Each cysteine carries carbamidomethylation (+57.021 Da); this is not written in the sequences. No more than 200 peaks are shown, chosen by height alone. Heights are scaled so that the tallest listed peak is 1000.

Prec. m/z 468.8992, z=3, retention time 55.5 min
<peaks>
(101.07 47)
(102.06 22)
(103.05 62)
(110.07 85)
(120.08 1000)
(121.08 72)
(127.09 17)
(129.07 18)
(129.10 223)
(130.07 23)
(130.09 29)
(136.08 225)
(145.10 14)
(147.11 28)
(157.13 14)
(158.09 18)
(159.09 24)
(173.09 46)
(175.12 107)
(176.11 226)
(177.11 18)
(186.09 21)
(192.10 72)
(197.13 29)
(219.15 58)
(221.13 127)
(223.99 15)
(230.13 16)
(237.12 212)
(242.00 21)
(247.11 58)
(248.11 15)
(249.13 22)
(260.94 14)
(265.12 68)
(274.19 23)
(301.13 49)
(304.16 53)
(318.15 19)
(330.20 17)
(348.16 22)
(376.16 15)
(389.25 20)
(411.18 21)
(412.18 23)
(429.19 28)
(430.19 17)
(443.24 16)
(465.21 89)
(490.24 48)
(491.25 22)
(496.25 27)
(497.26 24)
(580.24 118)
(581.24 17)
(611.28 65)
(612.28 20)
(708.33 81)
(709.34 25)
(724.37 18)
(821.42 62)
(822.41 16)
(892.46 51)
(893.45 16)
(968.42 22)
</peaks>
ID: FTYTALKDGCTK - very strong, 99%
Mods: only the fixed ones; Calculated mass: 1403.6755 Da; Matched intensity: 64%; Backbone bonds with an ion: 7 of 11; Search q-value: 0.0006; Source protein: Collagen alpha-1(II) chain (COL2A1, P02458); Protein positions: 1429-1440; Organism: Homo sapiens; Order taken from the database: F1-T2, Y3-T4, G9-T11
Peak labels: imm F at 120.08, imm F 13C at 121.08, y1-H2O at 129.10, y1-NH3 at 130.09, imm Y at 136.08, TA-CO internal at 145.10, y1 at 147.11, TA internal at 173.09, a2 at 221.13, TY-CO internal at 237.12, TY-H2O internal at 247.11, TY-H2O internal 13C at 248.11, b2 at 249.13, TY internal at 265.12, y4 at 465.21, b9-H2O 2+ at 490.24, y5 at 580.24, y5 13C at 581.24, y6 at 708.33, y6 13C at 709.34, y7 at 821.42, y8 at 892.46

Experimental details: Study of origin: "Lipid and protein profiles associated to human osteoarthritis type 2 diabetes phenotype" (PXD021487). Origin (species): Homo sapiens. Sample details: material: cartilage; clinical group: osteoarthritis. The digestion used trypsin. MS2 spectra: HCD, acquired on Q Exactive.